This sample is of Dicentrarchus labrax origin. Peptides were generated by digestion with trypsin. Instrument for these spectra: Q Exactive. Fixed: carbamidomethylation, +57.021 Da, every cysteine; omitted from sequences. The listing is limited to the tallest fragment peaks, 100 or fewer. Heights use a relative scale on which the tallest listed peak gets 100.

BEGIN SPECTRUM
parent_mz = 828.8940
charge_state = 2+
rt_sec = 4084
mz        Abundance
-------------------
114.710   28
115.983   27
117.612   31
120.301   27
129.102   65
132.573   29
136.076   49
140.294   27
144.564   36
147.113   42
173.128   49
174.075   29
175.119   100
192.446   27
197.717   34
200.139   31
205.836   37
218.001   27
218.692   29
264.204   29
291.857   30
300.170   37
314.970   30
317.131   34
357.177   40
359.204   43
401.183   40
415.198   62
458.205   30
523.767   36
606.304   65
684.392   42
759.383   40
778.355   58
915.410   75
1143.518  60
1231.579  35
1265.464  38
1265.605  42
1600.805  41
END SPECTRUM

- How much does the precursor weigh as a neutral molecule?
  Taking the proton mass 1.00728 off the m/z and then multiplying by 2 gives 1655.773 Da.

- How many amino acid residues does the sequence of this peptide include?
  The peptide is 14 residues long.

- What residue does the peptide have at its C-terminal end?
  Arginine (R)

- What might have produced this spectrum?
  IWDVVEHGDIGCTR
Confidence: 99%

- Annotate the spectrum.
  - y1, 175.119
- b2, 300.170
- WDV internal, 401.183
- b3, 415.198
- y8^2+, 458.205
- y5, 606.304
- y7, 778.355
- y8, 915.410
- y10, 1143.518

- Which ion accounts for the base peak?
  m/z 175.119 is y1: the last residue (R), charge 1+.

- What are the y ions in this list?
  y1, y5, y7, y8 and y10.

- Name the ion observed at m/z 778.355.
  m/z 778.355 = y7; the last 7 residues (GDIGCTR), charge 1+.